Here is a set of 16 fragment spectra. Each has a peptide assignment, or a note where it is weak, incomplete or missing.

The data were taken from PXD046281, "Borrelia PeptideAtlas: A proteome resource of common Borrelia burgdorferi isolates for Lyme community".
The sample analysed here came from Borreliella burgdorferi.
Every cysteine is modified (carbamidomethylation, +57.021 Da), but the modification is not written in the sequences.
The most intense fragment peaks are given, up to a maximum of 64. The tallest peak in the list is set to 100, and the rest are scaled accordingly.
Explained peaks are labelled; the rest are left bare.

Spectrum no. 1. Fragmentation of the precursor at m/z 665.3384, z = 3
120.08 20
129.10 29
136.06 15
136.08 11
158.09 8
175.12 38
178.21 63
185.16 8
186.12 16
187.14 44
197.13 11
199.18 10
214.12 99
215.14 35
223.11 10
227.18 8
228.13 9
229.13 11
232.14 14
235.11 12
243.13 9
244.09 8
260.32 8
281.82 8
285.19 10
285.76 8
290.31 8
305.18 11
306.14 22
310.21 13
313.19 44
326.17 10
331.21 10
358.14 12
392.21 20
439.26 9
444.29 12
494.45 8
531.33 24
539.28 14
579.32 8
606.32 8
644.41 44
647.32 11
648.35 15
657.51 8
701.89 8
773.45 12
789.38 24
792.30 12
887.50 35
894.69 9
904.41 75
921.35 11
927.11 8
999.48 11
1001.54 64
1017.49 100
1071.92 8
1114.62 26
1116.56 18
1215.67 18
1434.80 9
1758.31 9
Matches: none found

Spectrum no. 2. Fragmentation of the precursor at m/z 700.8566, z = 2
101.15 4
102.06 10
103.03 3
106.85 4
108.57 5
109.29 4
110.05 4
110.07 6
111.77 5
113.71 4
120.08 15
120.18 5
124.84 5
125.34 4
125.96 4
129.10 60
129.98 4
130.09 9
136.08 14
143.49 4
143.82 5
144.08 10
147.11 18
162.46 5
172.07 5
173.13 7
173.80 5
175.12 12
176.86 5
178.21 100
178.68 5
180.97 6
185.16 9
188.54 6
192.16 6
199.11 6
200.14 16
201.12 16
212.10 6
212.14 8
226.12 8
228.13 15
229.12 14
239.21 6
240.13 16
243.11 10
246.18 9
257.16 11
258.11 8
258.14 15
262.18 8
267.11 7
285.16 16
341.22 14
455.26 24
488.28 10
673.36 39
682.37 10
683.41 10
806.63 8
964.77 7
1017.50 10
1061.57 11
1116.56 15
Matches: unassigned

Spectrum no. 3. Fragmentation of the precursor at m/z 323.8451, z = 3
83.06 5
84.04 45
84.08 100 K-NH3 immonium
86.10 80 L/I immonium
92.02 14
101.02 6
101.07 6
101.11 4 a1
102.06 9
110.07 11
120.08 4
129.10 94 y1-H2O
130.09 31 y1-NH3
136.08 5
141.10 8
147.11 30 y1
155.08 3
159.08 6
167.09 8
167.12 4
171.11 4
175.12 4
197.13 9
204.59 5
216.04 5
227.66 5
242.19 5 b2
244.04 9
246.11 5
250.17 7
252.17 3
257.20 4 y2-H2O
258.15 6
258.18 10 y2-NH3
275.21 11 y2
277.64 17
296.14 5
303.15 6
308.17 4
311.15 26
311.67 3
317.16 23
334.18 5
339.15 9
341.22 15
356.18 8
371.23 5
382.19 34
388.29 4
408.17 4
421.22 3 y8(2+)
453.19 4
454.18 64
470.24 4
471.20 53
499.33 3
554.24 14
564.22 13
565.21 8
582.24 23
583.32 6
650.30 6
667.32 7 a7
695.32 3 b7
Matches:
  KIAS(+79.97)GASKK 0.65
  KIASGAS(+79.97)KK 0.30
Localization is not certain.

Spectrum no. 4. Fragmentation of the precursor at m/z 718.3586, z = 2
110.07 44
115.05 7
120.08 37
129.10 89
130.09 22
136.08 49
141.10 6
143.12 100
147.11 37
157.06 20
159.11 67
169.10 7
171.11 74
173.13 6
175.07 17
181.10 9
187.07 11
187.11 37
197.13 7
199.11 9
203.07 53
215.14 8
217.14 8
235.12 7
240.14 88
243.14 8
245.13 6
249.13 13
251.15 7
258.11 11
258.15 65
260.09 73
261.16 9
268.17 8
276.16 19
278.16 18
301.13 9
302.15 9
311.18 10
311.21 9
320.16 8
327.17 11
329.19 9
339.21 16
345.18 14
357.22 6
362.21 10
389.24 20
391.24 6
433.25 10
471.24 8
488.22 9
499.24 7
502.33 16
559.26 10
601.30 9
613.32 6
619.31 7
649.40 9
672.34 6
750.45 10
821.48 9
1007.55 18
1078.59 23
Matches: no reliable match

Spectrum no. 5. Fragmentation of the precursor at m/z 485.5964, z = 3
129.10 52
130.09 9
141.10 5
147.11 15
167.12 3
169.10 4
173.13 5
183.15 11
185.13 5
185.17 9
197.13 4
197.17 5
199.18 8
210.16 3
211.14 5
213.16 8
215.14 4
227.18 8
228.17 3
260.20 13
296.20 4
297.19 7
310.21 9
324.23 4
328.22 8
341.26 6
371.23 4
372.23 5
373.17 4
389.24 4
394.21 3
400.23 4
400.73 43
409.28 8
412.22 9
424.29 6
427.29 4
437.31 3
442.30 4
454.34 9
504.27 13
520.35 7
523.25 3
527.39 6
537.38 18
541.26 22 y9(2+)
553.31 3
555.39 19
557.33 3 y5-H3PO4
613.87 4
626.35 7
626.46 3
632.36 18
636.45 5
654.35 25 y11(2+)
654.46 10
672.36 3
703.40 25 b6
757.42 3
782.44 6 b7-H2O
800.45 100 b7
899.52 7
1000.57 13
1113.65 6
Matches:
  FLILDTPLS(+79.97)ISR 0.40
  FLILDT(+79.97)PLSISR 0.35
  FLILDTPLSIS(+79.97)R 0.15
Localization is not certain.

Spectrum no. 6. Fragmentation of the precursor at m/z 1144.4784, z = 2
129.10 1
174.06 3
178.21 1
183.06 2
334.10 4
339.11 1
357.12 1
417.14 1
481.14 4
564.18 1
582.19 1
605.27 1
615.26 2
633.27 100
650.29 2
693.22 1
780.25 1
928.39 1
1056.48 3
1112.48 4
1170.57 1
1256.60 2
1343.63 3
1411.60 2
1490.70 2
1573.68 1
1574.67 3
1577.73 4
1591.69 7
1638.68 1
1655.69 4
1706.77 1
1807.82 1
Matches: unidentified

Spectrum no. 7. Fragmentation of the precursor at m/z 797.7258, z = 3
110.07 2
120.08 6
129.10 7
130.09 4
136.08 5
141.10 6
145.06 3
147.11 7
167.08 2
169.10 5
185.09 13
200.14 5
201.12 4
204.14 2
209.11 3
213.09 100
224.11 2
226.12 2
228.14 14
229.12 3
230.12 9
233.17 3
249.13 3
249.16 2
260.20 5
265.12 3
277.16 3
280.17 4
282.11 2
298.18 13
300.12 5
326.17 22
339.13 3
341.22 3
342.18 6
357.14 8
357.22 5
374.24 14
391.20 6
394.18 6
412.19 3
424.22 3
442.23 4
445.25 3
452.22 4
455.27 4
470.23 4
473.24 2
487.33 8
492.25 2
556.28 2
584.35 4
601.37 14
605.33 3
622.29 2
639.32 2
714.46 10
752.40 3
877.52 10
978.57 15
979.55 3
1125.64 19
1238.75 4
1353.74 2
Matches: no reliable match

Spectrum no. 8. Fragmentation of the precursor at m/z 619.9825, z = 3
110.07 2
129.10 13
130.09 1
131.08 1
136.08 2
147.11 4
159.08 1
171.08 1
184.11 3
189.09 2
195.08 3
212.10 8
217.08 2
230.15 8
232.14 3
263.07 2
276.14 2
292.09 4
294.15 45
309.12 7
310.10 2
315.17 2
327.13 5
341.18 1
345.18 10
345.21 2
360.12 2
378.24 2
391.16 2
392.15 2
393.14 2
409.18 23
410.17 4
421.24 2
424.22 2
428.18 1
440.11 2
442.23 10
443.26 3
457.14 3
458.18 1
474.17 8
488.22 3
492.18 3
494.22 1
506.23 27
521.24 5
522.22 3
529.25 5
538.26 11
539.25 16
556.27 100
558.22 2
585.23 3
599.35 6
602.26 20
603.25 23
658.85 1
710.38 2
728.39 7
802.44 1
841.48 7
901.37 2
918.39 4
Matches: no peptide assigned

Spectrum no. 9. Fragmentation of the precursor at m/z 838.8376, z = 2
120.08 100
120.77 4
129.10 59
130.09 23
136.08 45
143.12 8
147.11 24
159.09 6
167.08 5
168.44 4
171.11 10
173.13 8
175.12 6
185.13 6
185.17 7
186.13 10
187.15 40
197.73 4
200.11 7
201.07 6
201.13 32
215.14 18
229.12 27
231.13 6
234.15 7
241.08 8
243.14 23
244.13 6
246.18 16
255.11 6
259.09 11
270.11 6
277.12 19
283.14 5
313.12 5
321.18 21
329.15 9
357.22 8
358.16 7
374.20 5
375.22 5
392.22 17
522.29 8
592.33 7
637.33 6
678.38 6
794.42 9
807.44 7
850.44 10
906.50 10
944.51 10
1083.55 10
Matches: no peptide assigned

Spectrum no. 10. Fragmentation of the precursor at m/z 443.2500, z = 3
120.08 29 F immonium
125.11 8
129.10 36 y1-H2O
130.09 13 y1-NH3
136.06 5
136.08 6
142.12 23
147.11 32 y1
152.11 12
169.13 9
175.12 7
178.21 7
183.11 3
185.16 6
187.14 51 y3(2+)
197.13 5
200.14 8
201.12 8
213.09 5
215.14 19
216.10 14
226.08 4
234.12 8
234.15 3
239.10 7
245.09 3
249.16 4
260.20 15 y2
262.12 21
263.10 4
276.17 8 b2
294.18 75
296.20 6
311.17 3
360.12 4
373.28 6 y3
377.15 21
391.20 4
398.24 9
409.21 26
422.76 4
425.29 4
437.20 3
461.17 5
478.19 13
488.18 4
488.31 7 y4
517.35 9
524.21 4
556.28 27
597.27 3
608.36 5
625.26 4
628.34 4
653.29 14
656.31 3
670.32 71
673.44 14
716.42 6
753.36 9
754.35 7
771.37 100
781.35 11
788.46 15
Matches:
  KFS(+79.97)KGLVN(+0.98)IIK 0.98
Calculated mass: 1326.7312 Da
Precursor mass error: -2.3 ppm

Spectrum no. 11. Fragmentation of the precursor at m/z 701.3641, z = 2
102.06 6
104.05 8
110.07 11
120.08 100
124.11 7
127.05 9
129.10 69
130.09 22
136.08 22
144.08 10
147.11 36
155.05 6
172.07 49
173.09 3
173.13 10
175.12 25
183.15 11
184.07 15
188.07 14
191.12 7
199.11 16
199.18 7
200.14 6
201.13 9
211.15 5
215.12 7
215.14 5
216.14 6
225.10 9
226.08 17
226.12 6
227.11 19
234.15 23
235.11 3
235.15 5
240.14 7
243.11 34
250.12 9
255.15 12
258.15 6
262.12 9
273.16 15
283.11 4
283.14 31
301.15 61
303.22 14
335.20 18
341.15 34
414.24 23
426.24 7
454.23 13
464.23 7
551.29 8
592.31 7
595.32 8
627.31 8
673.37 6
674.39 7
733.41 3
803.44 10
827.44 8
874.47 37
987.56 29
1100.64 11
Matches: none found

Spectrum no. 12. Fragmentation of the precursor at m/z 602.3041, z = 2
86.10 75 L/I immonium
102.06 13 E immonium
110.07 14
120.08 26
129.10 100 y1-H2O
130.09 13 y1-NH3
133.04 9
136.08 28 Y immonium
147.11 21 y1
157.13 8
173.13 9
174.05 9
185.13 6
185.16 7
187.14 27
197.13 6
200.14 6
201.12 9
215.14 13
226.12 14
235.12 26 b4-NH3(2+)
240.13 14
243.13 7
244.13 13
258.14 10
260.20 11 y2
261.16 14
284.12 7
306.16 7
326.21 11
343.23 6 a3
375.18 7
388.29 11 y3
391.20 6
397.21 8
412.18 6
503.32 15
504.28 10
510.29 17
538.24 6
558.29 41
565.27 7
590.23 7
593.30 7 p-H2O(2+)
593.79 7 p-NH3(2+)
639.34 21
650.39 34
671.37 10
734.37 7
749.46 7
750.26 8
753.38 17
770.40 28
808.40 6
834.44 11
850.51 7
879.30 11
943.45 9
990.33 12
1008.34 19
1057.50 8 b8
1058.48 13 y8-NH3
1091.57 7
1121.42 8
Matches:
  KIEN(+0.98)SY(+79.97)KIK 0.90
  KIEN(+0.98)S(+79.97)YKIK 0.05
Localization is not certain.
Calculated mass: 1202.5948 Da
Precursor mass error: -1.0 ppm

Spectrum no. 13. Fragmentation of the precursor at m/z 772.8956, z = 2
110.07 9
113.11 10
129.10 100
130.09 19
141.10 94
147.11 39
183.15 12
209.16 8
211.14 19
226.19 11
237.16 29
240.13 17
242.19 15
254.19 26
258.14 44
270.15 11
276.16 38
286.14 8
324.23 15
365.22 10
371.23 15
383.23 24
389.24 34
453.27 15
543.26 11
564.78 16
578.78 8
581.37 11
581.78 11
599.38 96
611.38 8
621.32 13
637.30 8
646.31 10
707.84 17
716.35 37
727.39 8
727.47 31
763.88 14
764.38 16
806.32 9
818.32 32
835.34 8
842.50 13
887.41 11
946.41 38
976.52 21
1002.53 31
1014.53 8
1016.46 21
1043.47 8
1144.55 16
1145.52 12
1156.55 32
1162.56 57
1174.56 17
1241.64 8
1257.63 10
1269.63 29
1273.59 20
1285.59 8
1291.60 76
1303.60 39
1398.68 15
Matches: not identified

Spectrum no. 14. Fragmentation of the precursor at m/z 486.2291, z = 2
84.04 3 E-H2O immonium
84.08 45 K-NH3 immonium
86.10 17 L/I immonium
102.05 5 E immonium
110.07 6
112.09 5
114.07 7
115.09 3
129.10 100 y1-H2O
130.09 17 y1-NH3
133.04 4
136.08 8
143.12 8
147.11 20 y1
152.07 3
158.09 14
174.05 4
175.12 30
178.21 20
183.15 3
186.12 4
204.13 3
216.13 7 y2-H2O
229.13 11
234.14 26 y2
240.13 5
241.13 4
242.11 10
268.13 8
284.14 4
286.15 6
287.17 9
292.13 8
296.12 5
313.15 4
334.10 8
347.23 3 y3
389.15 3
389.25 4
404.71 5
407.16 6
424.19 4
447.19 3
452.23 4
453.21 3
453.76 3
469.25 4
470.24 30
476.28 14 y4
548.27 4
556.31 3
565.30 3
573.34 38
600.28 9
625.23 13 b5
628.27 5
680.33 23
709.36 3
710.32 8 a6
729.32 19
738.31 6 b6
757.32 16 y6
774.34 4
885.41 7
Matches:
  TIS(+79.97)NELSK 0.95
Calculated mass: 970.4372 Da
Precursor mass error: +6.6 ppm

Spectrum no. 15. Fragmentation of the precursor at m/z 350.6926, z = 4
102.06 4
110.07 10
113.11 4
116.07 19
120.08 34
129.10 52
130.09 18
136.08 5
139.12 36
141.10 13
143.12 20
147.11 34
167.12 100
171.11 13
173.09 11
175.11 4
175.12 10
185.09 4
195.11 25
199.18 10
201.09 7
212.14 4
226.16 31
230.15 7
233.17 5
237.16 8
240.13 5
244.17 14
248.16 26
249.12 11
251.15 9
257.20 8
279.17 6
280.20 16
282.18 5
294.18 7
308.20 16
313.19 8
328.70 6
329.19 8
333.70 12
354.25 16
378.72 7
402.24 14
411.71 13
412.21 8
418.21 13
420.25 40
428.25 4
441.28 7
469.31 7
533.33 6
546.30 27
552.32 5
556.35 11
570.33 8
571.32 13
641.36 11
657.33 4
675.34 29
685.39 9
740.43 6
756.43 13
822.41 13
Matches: no peptide assigned

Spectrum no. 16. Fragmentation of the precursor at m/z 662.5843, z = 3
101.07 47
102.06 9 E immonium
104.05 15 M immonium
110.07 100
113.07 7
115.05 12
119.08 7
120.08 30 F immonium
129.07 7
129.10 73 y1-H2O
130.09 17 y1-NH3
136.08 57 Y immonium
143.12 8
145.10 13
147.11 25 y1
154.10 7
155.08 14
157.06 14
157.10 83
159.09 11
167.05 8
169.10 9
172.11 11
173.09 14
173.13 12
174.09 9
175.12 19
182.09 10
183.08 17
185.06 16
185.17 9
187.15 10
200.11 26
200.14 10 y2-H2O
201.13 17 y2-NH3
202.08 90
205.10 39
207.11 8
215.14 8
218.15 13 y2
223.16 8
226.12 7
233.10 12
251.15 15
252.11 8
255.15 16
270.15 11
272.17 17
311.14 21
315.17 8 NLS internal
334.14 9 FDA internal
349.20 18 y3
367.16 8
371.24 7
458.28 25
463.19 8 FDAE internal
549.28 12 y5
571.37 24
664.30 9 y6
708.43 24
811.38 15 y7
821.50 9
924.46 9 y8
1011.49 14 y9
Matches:
  (+42.01)-S(+79.97)Y(+79.97)KS(+79.97)NLSLFDAEMAK 0.65
  (+42.01)-SY(+79.97)KS(+79.97)NLS(+79.97)LFDAEMAK 0.15
  (+42.01)-S(+79.97)YKS(+79.97)NLS(+79.97)LFDAEMAK 0.10
  (+42.01)-S(+79.97)Y(+79.97)KSNLS(+79.97)LFDAEMAK 0.05
Localization is not certain.